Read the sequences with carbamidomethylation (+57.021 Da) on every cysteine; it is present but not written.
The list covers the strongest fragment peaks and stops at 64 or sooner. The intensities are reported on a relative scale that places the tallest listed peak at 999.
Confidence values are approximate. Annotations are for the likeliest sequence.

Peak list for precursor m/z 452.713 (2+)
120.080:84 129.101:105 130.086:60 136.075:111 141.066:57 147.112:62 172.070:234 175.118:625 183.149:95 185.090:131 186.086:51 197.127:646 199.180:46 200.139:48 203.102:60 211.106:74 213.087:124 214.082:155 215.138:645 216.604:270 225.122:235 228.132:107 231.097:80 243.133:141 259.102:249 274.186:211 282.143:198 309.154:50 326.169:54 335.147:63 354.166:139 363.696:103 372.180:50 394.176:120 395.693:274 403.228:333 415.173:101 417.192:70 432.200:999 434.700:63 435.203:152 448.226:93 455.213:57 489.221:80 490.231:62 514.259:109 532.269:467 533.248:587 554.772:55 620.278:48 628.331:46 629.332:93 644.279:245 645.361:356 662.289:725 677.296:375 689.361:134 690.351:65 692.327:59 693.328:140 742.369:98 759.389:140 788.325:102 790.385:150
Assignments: y3 at 432.200, y5 at 662.289, a2 at 215.138, y1 at 175.118, y4 at 533.248, y5-H2O at 644.279, b2-H2O at 225.122, b2 at 243.133, b3-H2O at 354.166, y3-NH3 at 415.173, y2 at 335.147, b4-H2O at 455.213
Candidates, best first: {"ELETPCR": "98%"}
Molecular formula: C36H61N11O14S
Explained intensity: 39%
Backbone bonds with an ion: 5 of 6
Organism: Caenorhabditis elegans
Measured neutral mass: 903.411 Da
Order taken from the database: E1-L2

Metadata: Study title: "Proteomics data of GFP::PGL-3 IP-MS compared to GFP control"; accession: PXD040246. The sample derives from Caenorhabditis elegans. Sample conditions: material: embryos; treatment: heat stress (26 °C); extract: GFP-Trap immunoprecipitation. Protein digestion was performed with trypsin. Instrument and fragmentation method: Orbitrap Exploris 480, HCD.